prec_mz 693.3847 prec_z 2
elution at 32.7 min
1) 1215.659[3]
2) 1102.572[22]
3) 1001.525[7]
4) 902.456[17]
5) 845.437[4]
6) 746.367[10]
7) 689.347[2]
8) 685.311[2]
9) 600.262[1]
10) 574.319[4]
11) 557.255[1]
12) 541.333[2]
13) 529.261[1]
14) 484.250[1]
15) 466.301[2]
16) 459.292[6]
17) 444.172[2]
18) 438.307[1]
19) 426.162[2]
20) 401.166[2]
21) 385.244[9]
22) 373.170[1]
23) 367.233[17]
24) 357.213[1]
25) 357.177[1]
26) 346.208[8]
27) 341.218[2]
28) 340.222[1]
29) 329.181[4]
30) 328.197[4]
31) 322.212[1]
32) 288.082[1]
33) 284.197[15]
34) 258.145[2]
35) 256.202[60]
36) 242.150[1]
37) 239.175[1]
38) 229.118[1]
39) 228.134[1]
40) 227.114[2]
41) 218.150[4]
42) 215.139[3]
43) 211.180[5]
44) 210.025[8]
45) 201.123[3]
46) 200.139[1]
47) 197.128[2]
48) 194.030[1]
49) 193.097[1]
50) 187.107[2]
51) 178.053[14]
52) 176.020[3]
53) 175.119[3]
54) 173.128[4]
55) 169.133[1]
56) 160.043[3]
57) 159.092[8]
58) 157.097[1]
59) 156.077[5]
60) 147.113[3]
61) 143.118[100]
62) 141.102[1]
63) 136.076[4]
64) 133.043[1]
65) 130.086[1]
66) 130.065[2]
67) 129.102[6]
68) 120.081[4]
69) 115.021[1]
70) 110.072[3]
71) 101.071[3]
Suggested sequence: [+57.0215]-IITVGVGDDIQAK
ID confidence: very likely, 85%
Could also be: another sequence or form (long shot, 15%)
Elemental formula: C60H104N16O21
Bonds covered: 12 of 12
Residues whose order the peaks leave open: none
Peak identities: 101.071: imm. Q | 129.102: y1-H2O+ | 130.086: y1-NH3+ | 143.118: a1+ | 147.113: y1+ | 157.097: internal VG | 197.128: internal IT-H2O | 200.139: y2-H2O+ | 201.123: y2-NH3+ | 215.139: internal IT | 218.150: y2+ | 229.118: internal DI | 242.150: internal IQ | 256.202: a2+ | 258.145: internal TVG | 284.197: b2+ | 288.082: internal GDD | 328.197: y3-H2O+ | 329.181: y3-NH3+ | 346.208: y3+ | 357.177: internal DIQ | 357.213: internal TVGV | 367.233: b3-H2O+ | 385.244: b3+ | 401.166: internal GDDI | 459.292: y4+ | 466.301: b4-H2O+ | 541.333: b5+ | 574.319: y5+ | 689.347: y6+ | 746.367: y7+ | 845.437: y8+ | 902.456: y9+ | 1001.525: y10+ | 1102.572: y11+ | 1215.659: y12+

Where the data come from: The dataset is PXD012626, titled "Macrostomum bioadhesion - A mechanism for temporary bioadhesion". The sample was prepared from Macrostomum lignano. Conditions of this sample: strain: DV1; material: adhesive footprints. The digestion used trypsin. The mass spectrometer used was Q Exactive, with HCD as the fragmentation method.